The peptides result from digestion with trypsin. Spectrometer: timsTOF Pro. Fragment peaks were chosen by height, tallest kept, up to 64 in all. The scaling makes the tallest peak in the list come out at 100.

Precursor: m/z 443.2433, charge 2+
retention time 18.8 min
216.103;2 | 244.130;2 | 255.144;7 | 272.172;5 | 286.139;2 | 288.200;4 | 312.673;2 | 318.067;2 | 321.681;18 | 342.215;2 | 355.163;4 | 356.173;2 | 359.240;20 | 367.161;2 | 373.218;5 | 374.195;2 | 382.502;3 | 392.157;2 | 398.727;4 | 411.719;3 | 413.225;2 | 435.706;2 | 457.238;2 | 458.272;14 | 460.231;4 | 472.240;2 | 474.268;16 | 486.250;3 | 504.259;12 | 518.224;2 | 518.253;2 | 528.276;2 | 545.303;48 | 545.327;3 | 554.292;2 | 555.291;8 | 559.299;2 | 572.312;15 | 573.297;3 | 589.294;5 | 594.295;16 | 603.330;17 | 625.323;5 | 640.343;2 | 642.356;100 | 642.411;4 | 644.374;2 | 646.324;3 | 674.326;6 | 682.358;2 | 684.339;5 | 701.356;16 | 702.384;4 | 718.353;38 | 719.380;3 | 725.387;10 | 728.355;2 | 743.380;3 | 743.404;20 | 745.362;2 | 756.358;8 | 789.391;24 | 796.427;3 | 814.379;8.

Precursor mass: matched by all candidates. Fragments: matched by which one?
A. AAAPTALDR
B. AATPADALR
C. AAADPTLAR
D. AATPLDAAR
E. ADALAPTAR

Option B.

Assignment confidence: 0.99
Matched peaks: {"244.130": "b3", "288.200": "y2", "312.673": "y6-H2O++", "321.681": "y6++", "342.215": "y3-NH3", "355.163": "int. PADA", "359.240": "y3", "457.238": "y4-NH3", "474.268": "y4", "528.276": "y5-NH3", "545.303": "y5", "625.323": "y6-NH3", "642.356": "y6", "725.387": "y7-H2O", "743.404": "y7", "796.427": "y8-H2O"}